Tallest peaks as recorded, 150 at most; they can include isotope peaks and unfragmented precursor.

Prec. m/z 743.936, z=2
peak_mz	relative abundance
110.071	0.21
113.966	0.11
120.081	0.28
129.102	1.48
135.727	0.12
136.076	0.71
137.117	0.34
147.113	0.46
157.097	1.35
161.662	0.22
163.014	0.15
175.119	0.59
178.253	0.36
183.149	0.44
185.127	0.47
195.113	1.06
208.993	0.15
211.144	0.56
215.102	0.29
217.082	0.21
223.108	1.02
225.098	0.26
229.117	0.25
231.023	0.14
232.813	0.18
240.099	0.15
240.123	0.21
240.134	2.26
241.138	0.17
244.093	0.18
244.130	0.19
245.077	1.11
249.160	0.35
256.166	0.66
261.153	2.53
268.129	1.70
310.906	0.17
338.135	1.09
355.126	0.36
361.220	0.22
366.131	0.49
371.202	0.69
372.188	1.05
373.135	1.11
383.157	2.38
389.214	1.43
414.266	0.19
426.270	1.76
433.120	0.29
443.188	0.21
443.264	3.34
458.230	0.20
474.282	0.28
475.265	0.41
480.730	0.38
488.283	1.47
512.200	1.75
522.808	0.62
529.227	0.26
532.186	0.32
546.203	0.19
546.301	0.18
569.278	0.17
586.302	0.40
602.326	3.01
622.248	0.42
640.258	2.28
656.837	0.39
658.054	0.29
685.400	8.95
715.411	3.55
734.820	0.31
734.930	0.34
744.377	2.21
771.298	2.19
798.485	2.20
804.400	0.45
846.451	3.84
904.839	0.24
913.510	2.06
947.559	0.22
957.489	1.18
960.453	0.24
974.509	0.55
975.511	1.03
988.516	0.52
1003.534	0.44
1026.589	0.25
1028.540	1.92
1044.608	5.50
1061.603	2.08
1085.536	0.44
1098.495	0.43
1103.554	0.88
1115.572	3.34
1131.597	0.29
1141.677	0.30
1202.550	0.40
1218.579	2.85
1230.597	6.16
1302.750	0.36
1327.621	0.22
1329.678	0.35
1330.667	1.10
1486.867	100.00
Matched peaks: 185.127 (y1 +R(+10.01)), 426.270 (y4 +ALG), 947.559 (y9), 474.282 (y9++), 1044.608 (y10 +P), 522.808 (y10++), 443.264 (b3 +LYR(+10.01)), 1061.603 (b9), 1302.750 (b12 +ALG), 1026.589 (y10-H2O), 249.160 (a2), 734.930 (p-H2O++), 1486.867 (p), 136.076 (imm Y)
Putative peptide: LYR(+10.01)PPPVLDALGR(+10.01)
Estimated probability: 40%
Alternative assignments: something unlisted (prob. 60%)

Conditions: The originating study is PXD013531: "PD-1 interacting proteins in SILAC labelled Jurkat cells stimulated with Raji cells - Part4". This sample is of Homo sapiens origin. The sample: strain: Jurkat T cells with heavy-labelled Raji B cells; material: PD-1-OST affinity-purified complexes from cell lysate; extract: Strep-Tactin affinity purification. The enzyme used for digestion was trypsin. Spectrometer: Orbitrap Fusion Lumos. These are deconvoluted peaks, so an ion of higher charge, the precursor included, can appear at its 1+ m/z.